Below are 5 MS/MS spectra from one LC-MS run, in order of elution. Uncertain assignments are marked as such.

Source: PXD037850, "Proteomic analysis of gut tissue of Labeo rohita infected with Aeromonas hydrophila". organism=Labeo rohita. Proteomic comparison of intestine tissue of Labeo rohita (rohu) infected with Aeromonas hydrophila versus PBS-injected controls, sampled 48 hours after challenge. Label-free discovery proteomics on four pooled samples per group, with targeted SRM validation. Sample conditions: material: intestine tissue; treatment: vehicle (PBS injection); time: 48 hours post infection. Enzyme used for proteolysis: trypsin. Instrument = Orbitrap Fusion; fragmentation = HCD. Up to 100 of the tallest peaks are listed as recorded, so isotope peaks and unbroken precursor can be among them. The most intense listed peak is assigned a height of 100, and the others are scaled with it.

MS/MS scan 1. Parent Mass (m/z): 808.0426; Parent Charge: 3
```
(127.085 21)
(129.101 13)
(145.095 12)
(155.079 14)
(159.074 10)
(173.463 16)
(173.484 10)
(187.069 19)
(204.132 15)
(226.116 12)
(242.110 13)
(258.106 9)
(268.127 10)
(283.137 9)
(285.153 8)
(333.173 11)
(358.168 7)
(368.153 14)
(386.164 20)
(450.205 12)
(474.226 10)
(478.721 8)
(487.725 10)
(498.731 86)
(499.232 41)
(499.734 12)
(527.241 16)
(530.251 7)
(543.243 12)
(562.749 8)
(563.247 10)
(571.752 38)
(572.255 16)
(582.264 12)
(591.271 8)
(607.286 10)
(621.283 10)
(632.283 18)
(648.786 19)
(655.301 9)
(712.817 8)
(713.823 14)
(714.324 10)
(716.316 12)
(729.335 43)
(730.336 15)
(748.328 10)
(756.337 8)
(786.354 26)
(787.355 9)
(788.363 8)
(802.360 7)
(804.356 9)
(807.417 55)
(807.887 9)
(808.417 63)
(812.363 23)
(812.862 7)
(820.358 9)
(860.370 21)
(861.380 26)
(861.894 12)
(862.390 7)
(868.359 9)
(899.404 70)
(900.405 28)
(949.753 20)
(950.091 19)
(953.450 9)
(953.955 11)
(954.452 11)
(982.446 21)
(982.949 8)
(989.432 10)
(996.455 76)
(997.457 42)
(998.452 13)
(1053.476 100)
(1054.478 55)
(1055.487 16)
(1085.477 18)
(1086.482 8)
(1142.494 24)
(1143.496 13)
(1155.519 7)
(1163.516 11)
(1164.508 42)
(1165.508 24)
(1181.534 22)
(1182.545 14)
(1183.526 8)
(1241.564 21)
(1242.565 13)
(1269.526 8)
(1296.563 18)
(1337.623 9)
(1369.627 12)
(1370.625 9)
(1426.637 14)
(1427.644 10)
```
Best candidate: unidentified

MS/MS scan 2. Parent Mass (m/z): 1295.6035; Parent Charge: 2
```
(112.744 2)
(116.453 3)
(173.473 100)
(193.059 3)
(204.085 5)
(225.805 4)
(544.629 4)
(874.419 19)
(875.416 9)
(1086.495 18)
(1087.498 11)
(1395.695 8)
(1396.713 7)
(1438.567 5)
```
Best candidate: FSPLC[Carbamidomethyl]VSC[Carbamidomethyl]NEPIVPDPGSEETVR with an M+1 precursor (prob. 60%)
Fragment matches:
m/z 874.42: y(8)
m/z 1086.50: y(10)
m/z 1395.70: y(13)
m/z 875.42: y(8) iso1
m/z 1087.50: y(10) iso1

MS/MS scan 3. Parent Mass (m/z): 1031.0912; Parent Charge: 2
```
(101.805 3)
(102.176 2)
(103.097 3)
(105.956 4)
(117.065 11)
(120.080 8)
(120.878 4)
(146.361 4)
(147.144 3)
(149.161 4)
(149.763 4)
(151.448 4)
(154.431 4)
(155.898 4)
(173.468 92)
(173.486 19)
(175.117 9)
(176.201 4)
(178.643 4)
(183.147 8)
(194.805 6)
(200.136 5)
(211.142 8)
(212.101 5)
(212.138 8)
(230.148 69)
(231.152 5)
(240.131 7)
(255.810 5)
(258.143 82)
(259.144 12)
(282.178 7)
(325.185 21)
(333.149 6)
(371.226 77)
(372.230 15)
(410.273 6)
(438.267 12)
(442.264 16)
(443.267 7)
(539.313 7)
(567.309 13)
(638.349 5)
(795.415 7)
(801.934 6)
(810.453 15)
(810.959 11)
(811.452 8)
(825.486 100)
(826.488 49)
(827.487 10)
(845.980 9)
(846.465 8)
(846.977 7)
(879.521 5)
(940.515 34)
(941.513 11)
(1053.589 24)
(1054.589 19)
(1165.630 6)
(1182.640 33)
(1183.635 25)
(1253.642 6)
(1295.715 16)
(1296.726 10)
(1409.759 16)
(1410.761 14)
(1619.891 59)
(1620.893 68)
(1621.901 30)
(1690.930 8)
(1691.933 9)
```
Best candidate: [Carbamidomethyl]-SLLAPLNLEIDPNIQVVR (prob. 70%)
Fragment matches:
m/z 175.12: y(1)
m/z 825.49: y(7)
m/z 940.52: y(8)
m/z 1053.59: y(9)
m/z 1182.64: y(10)
m/z 1295.72: y(11)
m/z 1409.76: y(12)
m/z 1619.89: y(14)
m/z 810.45: y(14) 2+
m/z 1690.93: y(15)
m/z 845.98: y(15) 2+
m/z 258.14: b(2)
m/z 371.23: b(3)
m/z 442.26: b(4)
m/z 539.31: b(5)
m/z 879.52: b(8)
m/z 801.93: y(14)-NH3 2+
m/z 240.13: b(2)-H2O
m/z 117.07: a(1)
m/z 230.15: a(2)
m/z 183.15: internal PL-CO
m/z 211.14: internal PL
m/z 212.10: internal PN
m/z 282.18: internal LAP
m/z 325.19: internal PLN
m/z 438.27: internal PLNL
m/z 567.31: internal PLNLE
m/z 231.15: a(2) iso1
m/z 259.14: b(2) iso1
m/z 372.23: b(3) iso1
m/z 443.27: b(4) iso1
m/z 810.96: y(14) 2+ iso1
m/z 826.49: y(7) iso1
m/z 827.49: y(7) iso2
m/z 941.51: y(8) iso1
m/z 1054.59: y(9) iso1
m/z 1183.64: y(10) iso1
m/z 1296.73: y(11) iso1
m/z 1410.76: y(12) iso1
m/z 1620.89: y(14) iso1
m/z 1621.90: y(14) iso2
m/z 1691.93: y(15) iso1

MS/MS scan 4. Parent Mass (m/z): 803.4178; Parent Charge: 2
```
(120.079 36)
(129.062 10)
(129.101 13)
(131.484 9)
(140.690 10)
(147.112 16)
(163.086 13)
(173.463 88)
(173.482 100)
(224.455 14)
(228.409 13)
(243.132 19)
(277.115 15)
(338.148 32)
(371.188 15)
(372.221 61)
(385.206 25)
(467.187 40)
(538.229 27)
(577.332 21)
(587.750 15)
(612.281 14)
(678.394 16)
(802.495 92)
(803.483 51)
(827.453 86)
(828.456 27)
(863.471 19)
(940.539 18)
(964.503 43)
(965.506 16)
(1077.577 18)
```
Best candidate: [Carbamyl]-FFEAQLPSSLAPGAK (prob. 90%)
Monoisotopic mass: 1604.8199 Da
Mass error: +0.7 ppm
Fragment matches:
m/z 147.11: y(1)
m/z 372.22: y(4)
m/z 827.45: y(9)
m/z 940.54: y(10)
m/z 338.15: b(2)
m/z 467.19: b(3)
m/z 538.23: b(4)
m/z 129.10: y(1)-H2O
m/z 163.09: a(1)
m/z 277.12: internal FE
m/z 385.21: internal LPSS
m/z 120.08: imm(F)
m/z 828.46: y(9) iso1

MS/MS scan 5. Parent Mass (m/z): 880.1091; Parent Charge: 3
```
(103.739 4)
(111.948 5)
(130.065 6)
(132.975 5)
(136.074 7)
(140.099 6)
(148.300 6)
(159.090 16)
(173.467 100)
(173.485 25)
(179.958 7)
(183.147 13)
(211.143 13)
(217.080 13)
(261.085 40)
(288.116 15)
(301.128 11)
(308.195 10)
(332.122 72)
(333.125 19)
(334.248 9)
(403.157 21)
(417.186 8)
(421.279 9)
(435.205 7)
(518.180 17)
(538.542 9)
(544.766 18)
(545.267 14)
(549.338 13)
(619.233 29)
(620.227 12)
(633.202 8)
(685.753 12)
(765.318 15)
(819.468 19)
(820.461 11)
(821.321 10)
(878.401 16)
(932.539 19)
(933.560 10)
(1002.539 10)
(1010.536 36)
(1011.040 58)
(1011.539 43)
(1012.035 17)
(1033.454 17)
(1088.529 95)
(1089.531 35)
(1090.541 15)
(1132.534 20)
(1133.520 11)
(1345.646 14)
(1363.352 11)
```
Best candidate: YN[Ammonia-loss]AADTPPLLQQAALPLLTNDQC[Carbamidomethyl]K (prob. 40%)
Fragment matches:
m/z 435.21: y(3)
m/z 765.32: y(6)
m/z 878.40: y(7)
m/z 1088.53: y(9)
m/z 544.77: y(9) 2+
m/z 1010.54: y(18) 2+
m/z 261.09: b(2)
m/z 332.12: b(3)
m/z 403.16: b(4)
m/z 518.18: b(5)
m/z 619.23: b(6)
m/z 417.19: y(3)-H2O
m/z 183.15: internal PL-CO
m/z 211.14: internal PL
m/z 217.08: internal DT
m/z 288.12: internal ADT
m/z 308.20: internal PPL
m/z 421.28: internal PPLL
m/z 549.34: internal PPLLQ
m/z 136.07: imm(Y)
m/z 333.13: b(3) iso1
m/z 545.27: y(9) 2+ iso1
m/z 1011.04: y(18) 2+ iso1
m/z 1011.54: y(18) 2+ iso2
m/z 1012.04: y(18) 2+ iso3
m/z 1089.53: y(9) iso1
m/z 1090.54: y(9) iso2